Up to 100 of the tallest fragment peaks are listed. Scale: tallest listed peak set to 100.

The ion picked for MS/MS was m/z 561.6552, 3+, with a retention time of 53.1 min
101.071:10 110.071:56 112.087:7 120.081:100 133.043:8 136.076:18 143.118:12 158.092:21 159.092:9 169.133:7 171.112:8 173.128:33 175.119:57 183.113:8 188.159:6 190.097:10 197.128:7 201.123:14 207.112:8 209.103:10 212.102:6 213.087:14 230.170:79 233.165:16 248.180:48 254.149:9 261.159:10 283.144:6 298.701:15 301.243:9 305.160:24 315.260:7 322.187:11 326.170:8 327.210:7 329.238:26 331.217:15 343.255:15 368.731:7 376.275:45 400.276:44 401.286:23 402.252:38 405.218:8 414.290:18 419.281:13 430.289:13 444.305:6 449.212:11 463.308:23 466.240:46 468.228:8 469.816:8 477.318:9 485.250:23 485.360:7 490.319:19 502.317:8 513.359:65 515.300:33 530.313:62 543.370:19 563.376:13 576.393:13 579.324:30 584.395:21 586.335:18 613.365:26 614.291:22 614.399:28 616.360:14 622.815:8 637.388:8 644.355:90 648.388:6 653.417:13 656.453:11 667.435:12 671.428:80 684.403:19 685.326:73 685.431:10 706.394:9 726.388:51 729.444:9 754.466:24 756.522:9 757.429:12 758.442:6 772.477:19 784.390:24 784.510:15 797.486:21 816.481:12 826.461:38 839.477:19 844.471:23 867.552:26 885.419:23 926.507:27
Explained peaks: 101.071 = immonium Q, 112.087 = immonium R-NH3, 120.081 = immonium F, 158.092 = y_1-NH3, 175.119 = y_1, 230.170 = whole tag, 305.160 = y_2-NH3, 322.187 = y_2, 331.217 = b_1, 402.252 = b_2, 449.212 = y_4-NH3, 466.240 = y_4, 502.317 = a_3, 530.313 = b_3, 579.324 = y_5, 616.360 = a_4, 644.355 = b_4, 726.388 = y_6, 816.481 = a_6, 826.461 = b_6-H2O, 839.477 = y_7, 844.471 = b_6, 926.507 = y_8
Top candidate: [+229.1629]-TAQNLSIFLGSFR
How sure: 0.99
Modified residues: a TMT 6/10/11-plex tag on the N-terminus
Elemental formula: C74[13C]4H124N19[15N]O21
Error: +4.9 ppm
Intensity explained: 36%
Bonds covered: 11 of 12
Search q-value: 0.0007
Protein match: Protein diaphanous homolog 1 (DIAPH1, O60610)
Taxon: Homo sapiens
Residues the ladder does not order: G10-S11

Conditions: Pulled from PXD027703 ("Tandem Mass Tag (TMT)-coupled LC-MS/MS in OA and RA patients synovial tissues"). The sample derives from Homo sapiens. Sample details: run type: fraction series; material: synovial tissue; mixed groups: rheumatoid arthritis pools and osteoarthritis pools; extract: high pH reversed-phase peptide fraction. The peptides come from proteins digested with trypsin. Acquisition details: instrument Q Exactive, fragmentation HCD.